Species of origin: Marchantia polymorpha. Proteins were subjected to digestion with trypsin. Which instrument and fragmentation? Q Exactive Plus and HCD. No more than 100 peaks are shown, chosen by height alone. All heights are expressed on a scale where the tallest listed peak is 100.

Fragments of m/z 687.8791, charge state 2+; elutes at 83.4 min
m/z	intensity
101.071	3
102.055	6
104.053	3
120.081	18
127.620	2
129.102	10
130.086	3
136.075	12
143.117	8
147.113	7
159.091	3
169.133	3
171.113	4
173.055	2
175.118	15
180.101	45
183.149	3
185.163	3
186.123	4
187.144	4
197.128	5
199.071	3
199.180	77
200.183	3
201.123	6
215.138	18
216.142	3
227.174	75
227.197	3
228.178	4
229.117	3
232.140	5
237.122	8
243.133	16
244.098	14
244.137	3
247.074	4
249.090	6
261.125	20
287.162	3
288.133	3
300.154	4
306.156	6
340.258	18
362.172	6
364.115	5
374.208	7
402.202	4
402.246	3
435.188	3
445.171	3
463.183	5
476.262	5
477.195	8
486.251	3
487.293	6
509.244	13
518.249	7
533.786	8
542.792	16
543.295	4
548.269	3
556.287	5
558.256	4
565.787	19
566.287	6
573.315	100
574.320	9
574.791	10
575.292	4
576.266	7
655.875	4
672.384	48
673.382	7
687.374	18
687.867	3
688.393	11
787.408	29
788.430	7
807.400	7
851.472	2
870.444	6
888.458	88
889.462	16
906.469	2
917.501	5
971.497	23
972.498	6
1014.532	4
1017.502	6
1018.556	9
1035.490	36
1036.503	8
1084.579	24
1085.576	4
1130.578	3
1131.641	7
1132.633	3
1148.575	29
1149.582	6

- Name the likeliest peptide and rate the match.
  LILM(ox)TDVPGLMR (0.99)

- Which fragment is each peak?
  573.32	y5
888.46	y8
199.18	a2
227.17	b2
672.38	y6
1035.49	y9
1148.58	y10
787.41	y7
1084.58	y10-CH4SO
971.50	y9-CH4SO
261.13	LM(ox) internal
565.79	y10-H2O++
340.26	b3
889.46	y8 13C
542.79	y10-CH4SO++
175.12	y1
509.24	y9-H2O++
574.79	y10++
574.32	y5 13C
143.12	GL-CO internal
1036.50	y9 13C
673.38	y6 13C
374.21	ILM(ox) internal
518.25	y9++
1149.58	y10 13C
870.44	y8-H2O
249.09	M(ox)T internal
566.29	y10-H2O++ 13C
362.17	LM(ox)T internal
306.16	y2
972.50	y9-CH4SO 13C
487.29	b4
556.29	y5-NH3
197.13	VP internal
364.12	M(ox)TD internal
476.26	y4
463.18	M(ox)TDV internal
1085.58	y10-CH4SO 13C
228.18	b2 13C
543.30	y10-CH4SO++ 13C
171.11	GL internal
655.88	prec-CH4SO++
575.29	y10++ 13C
169.13	VP-CO internal
200.18	a2 13C
104.05	imm. M
486.25	y9-CH4SO++

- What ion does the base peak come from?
  What appears at m/z 573.315 is y5, namely the last 5 residues (PGLMR), charge 1+.

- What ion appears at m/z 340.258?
  The ion observed at m/z 340.258 is b3. It represents the first 3 residues (LIL), charge 1+.